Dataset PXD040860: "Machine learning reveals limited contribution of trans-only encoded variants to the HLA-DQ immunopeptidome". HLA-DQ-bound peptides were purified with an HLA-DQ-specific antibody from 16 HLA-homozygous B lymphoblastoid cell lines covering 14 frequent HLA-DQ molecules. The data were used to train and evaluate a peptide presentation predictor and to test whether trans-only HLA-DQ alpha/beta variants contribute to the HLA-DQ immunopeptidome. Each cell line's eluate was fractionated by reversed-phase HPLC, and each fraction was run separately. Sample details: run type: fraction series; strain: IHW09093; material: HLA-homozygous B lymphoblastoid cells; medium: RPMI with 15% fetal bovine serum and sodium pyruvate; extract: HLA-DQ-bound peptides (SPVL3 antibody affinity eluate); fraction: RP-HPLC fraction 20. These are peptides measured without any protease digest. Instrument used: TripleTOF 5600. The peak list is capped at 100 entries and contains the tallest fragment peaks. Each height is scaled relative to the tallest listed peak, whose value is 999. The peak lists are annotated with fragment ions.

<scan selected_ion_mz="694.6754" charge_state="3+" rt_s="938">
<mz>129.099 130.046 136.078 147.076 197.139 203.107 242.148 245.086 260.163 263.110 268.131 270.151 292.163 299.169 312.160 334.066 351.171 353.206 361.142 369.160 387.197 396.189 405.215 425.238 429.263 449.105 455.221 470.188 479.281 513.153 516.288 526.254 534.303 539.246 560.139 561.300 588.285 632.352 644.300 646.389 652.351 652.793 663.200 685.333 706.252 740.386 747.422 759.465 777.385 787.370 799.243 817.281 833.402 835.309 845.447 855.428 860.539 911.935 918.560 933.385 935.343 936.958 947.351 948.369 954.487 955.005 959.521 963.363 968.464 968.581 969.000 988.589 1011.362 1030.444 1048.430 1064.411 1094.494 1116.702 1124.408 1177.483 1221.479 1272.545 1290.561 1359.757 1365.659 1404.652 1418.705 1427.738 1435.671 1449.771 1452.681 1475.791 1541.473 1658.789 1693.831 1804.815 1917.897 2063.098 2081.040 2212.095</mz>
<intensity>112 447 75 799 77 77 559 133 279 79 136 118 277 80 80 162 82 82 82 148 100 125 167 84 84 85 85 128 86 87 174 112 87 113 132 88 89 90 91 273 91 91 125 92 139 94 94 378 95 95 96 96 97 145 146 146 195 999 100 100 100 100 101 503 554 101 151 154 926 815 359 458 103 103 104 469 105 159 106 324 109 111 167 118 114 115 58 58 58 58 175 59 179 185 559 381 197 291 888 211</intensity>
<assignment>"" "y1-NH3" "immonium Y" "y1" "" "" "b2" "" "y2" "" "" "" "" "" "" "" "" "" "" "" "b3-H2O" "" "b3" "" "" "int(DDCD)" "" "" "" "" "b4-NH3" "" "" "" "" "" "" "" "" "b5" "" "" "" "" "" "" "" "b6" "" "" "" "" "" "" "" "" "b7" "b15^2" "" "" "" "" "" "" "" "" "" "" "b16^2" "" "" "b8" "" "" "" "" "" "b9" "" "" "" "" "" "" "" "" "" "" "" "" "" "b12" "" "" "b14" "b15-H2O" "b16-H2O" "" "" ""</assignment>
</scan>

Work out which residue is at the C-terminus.
Glutamine (Q)

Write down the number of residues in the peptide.
Length: 17 residues.

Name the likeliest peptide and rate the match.
#1 IQYKILTQKEDDCDEIQ | 0.99

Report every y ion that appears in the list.
y1 and y2.

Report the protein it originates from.
Interferon gamma receptor 1 (IFNGR1, P15260), residues 183 to 199.

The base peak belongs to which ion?
The ion observed at m/z 911.935 is b15^2. It represents the first 15 residues (IQYKILTQKEDDCDE), charge 2+.

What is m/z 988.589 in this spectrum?
The ion b8 gives the peak at m/z 988.589; it corresponds to the first 8 residues (IQYKILTQ), charge 1+.